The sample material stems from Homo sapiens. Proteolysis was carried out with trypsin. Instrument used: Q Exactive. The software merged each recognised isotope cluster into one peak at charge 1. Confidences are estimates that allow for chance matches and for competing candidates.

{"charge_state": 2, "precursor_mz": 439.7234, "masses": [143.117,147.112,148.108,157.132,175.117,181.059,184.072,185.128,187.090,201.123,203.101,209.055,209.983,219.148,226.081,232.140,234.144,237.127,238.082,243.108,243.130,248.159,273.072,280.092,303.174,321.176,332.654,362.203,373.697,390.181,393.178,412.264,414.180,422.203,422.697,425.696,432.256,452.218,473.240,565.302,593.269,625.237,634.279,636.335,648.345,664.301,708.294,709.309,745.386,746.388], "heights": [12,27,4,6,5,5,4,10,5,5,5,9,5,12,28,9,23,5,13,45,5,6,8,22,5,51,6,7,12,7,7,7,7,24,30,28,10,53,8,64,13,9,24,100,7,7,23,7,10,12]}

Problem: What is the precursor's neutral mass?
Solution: Neutral mass: 877.432 Da; formula: (m/z − 1.00728) × 2.

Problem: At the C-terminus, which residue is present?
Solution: Residue: lysine (K).

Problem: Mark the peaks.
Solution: 147.112 is y1, 157.132 is int AI-CO, 185.128 is int AI, 226.081 is b2-NH3, 234.144 is y2, 243.108 is b2, 321.176 is y3, 373.697 is y7-H2O(2+), 452.218 is y4, 565.302 is y5, 636.335 is y6, 746.388 is y7-H2O

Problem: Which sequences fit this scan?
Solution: {"NQAIMSSK": "99%"}

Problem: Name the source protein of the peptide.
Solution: Methylcrotonoyl-CoA carboxylase beta chain, mitochondrial (MCCC2, Q9HCC0), residues 197 to 204.